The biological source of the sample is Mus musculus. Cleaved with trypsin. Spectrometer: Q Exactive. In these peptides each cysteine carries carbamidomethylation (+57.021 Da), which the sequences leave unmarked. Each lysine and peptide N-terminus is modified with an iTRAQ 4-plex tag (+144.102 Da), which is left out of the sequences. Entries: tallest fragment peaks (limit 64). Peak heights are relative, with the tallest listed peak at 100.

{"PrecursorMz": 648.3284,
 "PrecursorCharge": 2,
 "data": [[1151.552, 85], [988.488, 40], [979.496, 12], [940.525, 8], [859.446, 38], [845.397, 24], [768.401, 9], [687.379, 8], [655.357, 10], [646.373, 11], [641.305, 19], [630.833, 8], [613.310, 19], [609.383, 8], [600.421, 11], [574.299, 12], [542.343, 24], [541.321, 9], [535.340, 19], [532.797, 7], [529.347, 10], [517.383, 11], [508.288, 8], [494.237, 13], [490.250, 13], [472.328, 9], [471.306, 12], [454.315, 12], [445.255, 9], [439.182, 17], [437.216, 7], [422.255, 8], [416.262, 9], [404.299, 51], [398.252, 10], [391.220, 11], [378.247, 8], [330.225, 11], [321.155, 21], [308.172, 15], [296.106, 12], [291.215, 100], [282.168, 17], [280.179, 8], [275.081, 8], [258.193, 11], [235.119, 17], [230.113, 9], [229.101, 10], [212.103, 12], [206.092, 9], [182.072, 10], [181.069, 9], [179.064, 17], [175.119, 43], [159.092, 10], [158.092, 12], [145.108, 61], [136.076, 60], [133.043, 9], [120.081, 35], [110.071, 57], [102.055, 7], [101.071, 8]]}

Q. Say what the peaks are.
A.
- whole tag, 145.108
- imm. Y, 136.076
- y1+, 175.119
- y8+, 988.488
- y7+, 859.446
- imm. F, 120.081
- b6+, 845.397
- y2-NH3+, 321.155
- a4+, 613.310
- b4+, 641.305
- b1+, 308.172
- b3+, 494.237
- y1-NH3+, 158.092
- y5+, 655.357
- a1+, 280.179
- y4+, 508.288
- imm. E, 102.055
- b2+, 437.216

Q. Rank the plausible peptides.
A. YEGFFGLYR
How sure: 0.99

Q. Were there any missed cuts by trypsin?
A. No.

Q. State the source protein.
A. Electrogenic aspartate/glutamate antiporter SLC25A12, mitochondrial (Slc25a12, Q8BH59), residues 382 to 390 (other genes whose proteins hold it: 1).

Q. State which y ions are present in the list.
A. y1, y4, y5, y7 and y8.